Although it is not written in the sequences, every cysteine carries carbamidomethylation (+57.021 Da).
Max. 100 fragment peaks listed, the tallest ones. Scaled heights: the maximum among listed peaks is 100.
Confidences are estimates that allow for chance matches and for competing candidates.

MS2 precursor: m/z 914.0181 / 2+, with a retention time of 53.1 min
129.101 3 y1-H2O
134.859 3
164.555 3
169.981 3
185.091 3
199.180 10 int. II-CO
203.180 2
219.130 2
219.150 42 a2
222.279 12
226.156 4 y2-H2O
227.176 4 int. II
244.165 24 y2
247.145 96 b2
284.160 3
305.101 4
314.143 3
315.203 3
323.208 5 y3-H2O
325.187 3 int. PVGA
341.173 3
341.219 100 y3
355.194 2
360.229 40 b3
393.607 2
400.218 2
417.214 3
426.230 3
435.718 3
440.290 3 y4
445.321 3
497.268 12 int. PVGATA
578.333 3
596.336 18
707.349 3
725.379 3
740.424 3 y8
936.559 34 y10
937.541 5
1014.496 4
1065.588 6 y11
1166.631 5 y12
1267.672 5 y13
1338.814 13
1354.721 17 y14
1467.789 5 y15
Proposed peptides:
1) FVIISTTEPVGATAVPPK (near certain, 99%)
Molecular formula: C85H139N19O25
Calculated monoisotopic mass: 1826.0190 Da
Precursor mass error: +1.5 ppm
Intensity explained: 79%
Taxon: Sordaria macrospora
Neutral mass: 1826.022 Da

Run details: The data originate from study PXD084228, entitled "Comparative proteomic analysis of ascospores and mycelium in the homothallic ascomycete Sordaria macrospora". The sample under study is from Sordaria macrospora. The study compares the proteomes of wild-type Sordaria macrospora sexual spores (ascospores) and vegetative mycelium to understand spore stress resistance. Three biological replicates per stage were analysed by label-free quantitative LC-MS after gel fractionation of each sample. The sample: genotype: wild type; medium: SWG medium. Protease: trypsin. MS/MS on Q Exactive HF, fragmentation by HCD.